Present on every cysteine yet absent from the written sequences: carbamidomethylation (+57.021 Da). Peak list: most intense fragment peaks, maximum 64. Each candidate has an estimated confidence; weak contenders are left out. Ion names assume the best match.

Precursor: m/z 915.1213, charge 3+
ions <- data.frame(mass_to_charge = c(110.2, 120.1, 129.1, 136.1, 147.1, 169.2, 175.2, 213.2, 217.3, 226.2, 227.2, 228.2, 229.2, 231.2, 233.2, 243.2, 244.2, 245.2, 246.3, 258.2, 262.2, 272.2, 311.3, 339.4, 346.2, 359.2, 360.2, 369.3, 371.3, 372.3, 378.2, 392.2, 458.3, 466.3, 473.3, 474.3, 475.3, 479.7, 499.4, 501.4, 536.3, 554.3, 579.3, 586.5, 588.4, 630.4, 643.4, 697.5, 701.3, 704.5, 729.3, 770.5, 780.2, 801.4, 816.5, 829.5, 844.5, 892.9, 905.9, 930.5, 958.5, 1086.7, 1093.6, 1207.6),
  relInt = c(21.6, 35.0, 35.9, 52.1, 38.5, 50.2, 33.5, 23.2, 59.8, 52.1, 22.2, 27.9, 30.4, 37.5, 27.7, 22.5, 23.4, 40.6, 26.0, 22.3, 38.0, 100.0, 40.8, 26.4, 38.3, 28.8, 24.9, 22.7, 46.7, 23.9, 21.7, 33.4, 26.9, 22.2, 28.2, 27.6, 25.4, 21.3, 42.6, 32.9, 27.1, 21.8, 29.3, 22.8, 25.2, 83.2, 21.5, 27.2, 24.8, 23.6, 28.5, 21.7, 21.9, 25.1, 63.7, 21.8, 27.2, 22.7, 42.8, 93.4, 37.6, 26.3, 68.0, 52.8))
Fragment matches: y1 = 147.1 | y3 = 359.2 | y4 = 473.3 | y5 = 588.4 | y6 = 701.3 | y9 = 1086.7 | b4 = 501.4 | b6 = 697.5 | b7 = 844.5 | b9²⁺ = 536.3 | b13²⁺ = 780.2 | y1-H2O = 129.1 | y2-H2O = 228.2 | b8²⁺ or y8²⁺ = 479.7 | y7 or b14²⁺ = 829.5 | y8 or b8 = 958.5
Candidate peptides: {"TNREPVM(ox)NLTEQEVQEQLDNLVK": "confident, 99%"}
Modified residues: oxidation on M7; Molecular formula: C114H191N33O43S; Calculated monoisotopic mass: 2742.3494 Da; Bond coverage: 11 of 22; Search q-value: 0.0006; Measured neutral mass: 2742.342 Da; Order not shown by the fragments: T1-E4, P5-V6, N8-L9, T10-E13, Q15-Q17, L21-V22

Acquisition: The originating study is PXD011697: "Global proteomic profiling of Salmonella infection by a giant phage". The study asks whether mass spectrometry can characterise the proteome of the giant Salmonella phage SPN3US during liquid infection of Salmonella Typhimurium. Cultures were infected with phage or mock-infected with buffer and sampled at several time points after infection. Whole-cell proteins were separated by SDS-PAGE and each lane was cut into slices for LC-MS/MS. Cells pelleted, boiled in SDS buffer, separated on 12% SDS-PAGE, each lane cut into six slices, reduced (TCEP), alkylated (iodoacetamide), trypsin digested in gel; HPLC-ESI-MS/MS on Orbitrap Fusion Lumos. Conditions of this sample: organism: Salmonella enterica serovar Typhimurium; material: cells; medium: M9CA medium with glucose. The proteins were cleaved with trypsin. Instrument for these spectra: Orbitrap Fusion Lumos. Low-resolution MS/MS; allow 0.5 m/z on fragment masses.